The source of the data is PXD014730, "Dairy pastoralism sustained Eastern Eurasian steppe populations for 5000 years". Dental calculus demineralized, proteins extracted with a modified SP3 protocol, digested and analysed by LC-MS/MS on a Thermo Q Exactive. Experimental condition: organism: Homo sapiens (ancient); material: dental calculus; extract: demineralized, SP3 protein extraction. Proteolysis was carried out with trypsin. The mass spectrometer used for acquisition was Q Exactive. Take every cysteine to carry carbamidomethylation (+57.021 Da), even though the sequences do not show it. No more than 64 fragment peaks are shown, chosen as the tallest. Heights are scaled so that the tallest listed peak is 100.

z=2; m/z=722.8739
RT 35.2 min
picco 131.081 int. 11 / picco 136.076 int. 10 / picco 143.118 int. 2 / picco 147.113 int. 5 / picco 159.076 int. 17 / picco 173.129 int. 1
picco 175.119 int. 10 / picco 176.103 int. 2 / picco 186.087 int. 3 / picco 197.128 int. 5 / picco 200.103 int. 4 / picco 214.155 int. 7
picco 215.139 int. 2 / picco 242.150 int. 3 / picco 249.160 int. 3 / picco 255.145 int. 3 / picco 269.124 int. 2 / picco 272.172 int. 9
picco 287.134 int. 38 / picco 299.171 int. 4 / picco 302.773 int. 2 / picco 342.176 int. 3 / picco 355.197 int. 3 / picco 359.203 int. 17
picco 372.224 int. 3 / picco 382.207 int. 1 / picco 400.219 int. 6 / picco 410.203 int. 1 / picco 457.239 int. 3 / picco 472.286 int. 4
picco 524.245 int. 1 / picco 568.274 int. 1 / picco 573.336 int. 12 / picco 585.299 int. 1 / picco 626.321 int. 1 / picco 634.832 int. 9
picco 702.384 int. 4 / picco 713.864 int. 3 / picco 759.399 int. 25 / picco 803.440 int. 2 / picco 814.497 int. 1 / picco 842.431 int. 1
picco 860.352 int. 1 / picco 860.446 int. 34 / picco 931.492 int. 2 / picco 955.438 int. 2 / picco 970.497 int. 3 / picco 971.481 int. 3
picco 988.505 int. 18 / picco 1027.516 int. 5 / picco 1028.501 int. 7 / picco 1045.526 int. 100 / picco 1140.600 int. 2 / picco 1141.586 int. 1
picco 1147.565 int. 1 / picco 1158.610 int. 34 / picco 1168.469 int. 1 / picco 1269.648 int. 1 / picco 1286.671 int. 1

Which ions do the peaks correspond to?
131.081 = a2 | 159.076 = b2 | 175.119 = y1 | 186.087 = GQ internal | 197.128 = TI-18 internal | 200.103 = AQ internal | 214.155 = QI-28 internal | 215.139 = TI internal | 242.150 = QI internal | 255.145 = y2-17 | 269.124 = b3-18 | 272.172 = y2 | 287.134 = b3 | 299.171 = QIG internal | 342.176 = y3-17 | 359.203 = y3 | 372.224 = a4 | 382.207 = b4-18 | 400.219 = b4 | 457.239 = b5 | 472.286 = y4 | 568.274 = b6-17 | 573.336 = y5 | 585.299 = b6 | 634.832 = y12-18^2 | 702.384 = y6 | 713.864 = prec-18^2 | 759.399 = y7 | 842.431 = y8-18 | 860.446 = y8 | 955.438 = b10-18 | 970.497 = y9-18 | 971.481 = y9-17 | 988.505 = y9 | 1027.516 = y10-18 | 1028.501 = y10-17 | 1045.526 = y10 | 1140.600 = y11-18 | 1141.586 = y11-17 | 1158.610 = y11 | 1269.648 = y12-17 | 1286.671 = y12

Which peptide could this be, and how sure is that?
SAQIGQTGETISPR
Confidence: 99%

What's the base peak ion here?
m/z 1045.526: y10, the last 10 residues (GQTGETISPR), charge 1+.

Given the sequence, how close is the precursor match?
Computed m/z 722.8732, giving +1.0 ppm error.

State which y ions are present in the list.
y1, y2, y3, y4, y5, y6, y7, y8, y9, y10, y11 and y12.